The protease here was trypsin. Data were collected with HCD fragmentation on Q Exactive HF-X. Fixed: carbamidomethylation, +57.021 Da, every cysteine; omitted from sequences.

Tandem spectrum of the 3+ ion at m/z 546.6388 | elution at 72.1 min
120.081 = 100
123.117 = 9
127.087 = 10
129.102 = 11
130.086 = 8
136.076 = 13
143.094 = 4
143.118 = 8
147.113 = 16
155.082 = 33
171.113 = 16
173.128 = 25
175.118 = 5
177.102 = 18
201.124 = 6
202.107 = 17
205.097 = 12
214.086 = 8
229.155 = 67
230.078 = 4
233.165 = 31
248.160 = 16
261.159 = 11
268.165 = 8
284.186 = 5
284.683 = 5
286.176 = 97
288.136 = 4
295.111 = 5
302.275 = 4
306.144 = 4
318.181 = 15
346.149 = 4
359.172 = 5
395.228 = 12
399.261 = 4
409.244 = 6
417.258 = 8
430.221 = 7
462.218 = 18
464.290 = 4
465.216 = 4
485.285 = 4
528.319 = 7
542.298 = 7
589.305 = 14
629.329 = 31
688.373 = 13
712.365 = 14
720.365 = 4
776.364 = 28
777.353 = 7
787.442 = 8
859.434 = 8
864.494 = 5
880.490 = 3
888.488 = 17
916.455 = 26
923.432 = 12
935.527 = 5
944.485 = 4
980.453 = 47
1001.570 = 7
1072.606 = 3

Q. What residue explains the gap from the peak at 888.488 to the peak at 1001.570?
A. Gap 113.082: leucine or isoleucine (L/I), residue mass 113.084.

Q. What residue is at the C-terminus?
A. R = arginine.

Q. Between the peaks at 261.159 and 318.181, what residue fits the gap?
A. Gap: 57.022 | Match: glycine (G) | Residue mass: 57.021

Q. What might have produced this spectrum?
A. IFGFTALTVVGDGKGR (prob. 99%)

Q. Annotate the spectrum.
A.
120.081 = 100 [immonium F]
123.117 = 9 [none]
127.087 = 10 [none]
129.102 = 11 [none]
130.086 = 8 [none]
136.076 = 13 [none]
143.094 = 4 [none]
143.118 = 8 [none]
147.113 = 16 [none]
155.082 = 33 [none]
171.113 = 16 [none]
173.128 = 25 [none]
175.118 = 5 [y(1)]
177.102 = 18 [none]
201.124 = 6 [none]
202.107 = 17 [none]
205.097 = 12 [none]
214.086 = 8 [none]
229.155 = 67 [none]
230.078 = 4 [internal GDG]
233.165 = 31 [a(2)]
248.160 = 16 [none]
261.159 = 11 [b(2)]
268.165 = 8 [internal TAL-18]
284.186 = 5 [none]
284.683 = 5 [none]
286.176 = 97 [internal TAL]
288.136 = 4 [internal GFT-18]
295.111 = 5 [none]
302.275 = 4 [none]
306.144 = 4 [internal GFT]
318.181 = 15 [b(3)]
346.149 = 4 [none]
359.172 = 5 [none]
395.228 = 12 [none]
399.261 = 4 [none]
409.244 = 6 [none]
417.258 = 8 [y(4)]
430.221 = 7 [none]
462.218 = 18 [none]
464.290 = 4 [none]
465.216 = 4 [none]
485.285 = 4 [none]
528.319 = 7 [none]
542.298 = 7 [none]
589.305 = 14 [y(6)]
629.329 = 31 [none]
688.373 = 13 [y(7)]
712.365 = 14 [none]
720.365 = 4 [none]
776.364 = 28 [none]
777.353 = 7 [none]
787.442 = 8 [y(8)]
859.434 = 8 [none]
864.494 = 5 [none]
880.490 = 3 [none]
888.488 = 17 [y(9)]
916.455 = 26 [none]
923.432 = 12 [none]
935.527 = 5 [none]
944.485 = 4 [none]
980.453 = 47 [none]
1001.570 = 7 [y(10)]
1072.606 = 3 [y(11)]

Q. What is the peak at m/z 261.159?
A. The identity of the m/z 261.159 peak is b(2): the first 2 residues (IF), charge 1+.

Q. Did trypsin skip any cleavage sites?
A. missed=1; after K14.

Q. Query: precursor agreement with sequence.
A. The error is +0.5 ppm relative to the theoretical m/z of 546.6385.